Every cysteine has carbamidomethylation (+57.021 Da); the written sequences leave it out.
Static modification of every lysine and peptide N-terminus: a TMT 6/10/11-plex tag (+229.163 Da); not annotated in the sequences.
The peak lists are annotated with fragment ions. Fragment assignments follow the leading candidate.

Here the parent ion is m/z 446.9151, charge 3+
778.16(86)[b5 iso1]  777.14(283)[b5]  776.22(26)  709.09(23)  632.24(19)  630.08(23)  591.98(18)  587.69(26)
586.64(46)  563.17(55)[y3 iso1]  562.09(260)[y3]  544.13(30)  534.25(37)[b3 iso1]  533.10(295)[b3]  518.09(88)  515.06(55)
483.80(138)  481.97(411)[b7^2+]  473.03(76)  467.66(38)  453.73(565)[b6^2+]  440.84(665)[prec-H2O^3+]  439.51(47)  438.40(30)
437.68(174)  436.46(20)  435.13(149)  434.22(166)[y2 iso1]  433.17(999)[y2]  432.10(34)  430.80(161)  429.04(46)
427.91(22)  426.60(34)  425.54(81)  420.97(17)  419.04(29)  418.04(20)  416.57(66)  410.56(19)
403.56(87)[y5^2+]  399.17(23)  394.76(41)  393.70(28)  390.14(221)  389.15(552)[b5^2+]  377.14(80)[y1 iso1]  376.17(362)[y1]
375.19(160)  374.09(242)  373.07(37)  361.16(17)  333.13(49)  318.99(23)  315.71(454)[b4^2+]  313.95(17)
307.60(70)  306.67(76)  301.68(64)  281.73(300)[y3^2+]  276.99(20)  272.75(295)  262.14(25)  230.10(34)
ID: SESPFEGK, 0.98
PTMs: only the fixed ones | Calculated monoisotopic mass: 1337.7233 Da | Backbone bonds with an ion: 5 of 7 | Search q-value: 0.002 | Organism: Mus musculus

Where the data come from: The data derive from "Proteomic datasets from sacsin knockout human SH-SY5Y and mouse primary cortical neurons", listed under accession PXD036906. The specimen is from Mus musculus. Digested with trypsin. Note that fragmentation was by CID. Fragment masses are of low resolution, good to about 0.5 m/z.